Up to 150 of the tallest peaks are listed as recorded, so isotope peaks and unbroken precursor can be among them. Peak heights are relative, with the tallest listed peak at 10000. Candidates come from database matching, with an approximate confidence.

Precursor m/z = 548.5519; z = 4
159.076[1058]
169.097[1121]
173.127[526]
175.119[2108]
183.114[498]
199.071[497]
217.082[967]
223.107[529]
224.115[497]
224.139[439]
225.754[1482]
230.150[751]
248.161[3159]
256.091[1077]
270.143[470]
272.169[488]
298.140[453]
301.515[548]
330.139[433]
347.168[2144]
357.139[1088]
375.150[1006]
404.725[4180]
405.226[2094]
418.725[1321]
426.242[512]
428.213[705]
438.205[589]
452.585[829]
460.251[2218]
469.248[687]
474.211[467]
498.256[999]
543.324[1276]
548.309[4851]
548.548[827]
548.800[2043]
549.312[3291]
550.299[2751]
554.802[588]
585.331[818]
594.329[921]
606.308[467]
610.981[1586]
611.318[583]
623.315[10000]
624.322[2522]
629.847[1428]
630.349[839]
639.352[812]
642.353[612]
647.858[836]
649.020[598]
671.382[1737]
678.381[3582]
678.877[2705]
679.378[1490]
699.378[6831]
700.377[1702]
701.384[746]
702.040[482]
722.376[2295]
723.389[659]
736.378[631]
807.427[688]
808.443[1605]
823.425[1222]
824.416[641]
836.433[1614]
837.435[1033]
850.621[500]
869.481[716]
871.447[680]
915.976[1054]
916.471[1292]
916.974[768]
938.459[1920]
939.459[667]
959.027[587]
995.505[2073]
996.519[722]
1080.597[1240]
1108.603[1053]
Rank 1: RVVTEGGHPASGRPQLMGITK
ID confidence: 90%
Could also be: none found
Modifications: none
Chemical formula: C93H159N31O28S
Theoretical neutral mass: 2190.1692 Da
Intensity explained: 36%
Protein match: DNA-directed RNA polymerase subunit beta' (rpoC, A0ABY6I9X6)
Residues: 1175-1195
Observed mass: 2190.178 Da
Assigned peaks: [(699.378, "b7"), (678.381, "y13++"), (248.161, "y2"), (678.877, "y13++ 13C"), (548.800, "precursor++++ 13C"), (671.382, "a7"), (700.377, "b7 13C"), (836.433, "b8"), (808.443, "a8"), (610.981, "b18+++"), (679.378, "y13++ 13C2"), (629.847, "y12++"), (418.725, "b8++"), (916.471, "b9-NH3"), (915.976, "b18++"), (837.435, "b8 13C"), (594.329, "y11++"), (630.349, "y12++ 13C"), (452.585, "y13+++"), (548.548, "precursor++++"), (585.331, "b5"), (230.150, "y2-H2O"), (701.384, "b7 13C2"), (869.481, "y8-H2O"), (469.248, "int PASGR"), (642.353, "b6"), (611.318, "b18+++ 13C")]

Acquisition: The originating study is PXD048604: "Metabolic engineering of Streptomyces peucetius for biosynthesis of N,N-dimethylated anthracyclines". The sample derives from Streptomyces peucetius subsp. caesius. Digestion: trypsin. Setup: Q Exactive HF, HCD.